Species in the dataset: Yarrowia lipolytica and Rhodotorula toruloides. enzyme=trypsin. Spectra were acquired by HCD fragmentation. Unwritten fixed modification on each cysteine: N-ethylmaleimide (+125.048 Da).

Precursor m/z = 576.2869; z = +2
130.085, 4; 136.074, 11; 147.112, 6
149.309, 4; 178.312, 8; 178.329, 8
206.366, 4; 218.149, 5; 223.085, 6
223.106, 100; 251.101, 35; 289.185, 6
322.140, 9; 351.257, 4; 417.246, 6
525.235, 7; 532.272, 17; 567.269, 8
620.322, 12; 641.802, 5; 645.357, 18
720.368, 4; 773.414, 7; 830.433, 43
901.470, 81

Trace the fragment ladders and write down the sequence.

At charge 2+, a precursor m/z of 576.2869 gives a neutral mass of 1150.559 Da.

Start at 19.018 (water plus a proton) and follow the y series from the C-terminus:
y1 147.112: +128.094 = K
y2 218.149: +71.037 = A
y3 289.185: +71.036 = A
y4 417.246: +128.061 = Q
y5 532.272: +115.026 = D
y6 645.357: +113.085 = L/I
y7 773.414: +128.057 = Q
y8 830.433: +57.019 = G
y9 901.470: +71.037 = A
Gap from the last y ion to MH+: 250.10 = a gap that fits S + Y (order open)

The b series goes from the N-terminus, and its starting value is a proton (1.007):
b2 251.101: +250.094 = a gap that fits S + Y (order open)
b3 322.140: +71.039 = A

Partial sequence: <gap 250.094>AGQLDQAAK. Mass does not tell L from I, so L stands for either.

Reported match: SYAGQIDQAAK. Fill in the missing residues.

250.094 Da is SY, whose residues add up to 250.095.
Its calculated mass is 1150.562 Da, and the precursor gives 1150.559.

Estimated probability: 0.99
Matched peaks: a2 (223.106), y9 (901.470), y8 (830.433), b2 (251.101), y6 (645.357), y5 (532.272), Y immonium (136.074), b3 (322.140), y7 (773.414), y3 (289.185), y1 (147.112), y4 (417.246), y2 (218.149), y1-NH3 (130.085)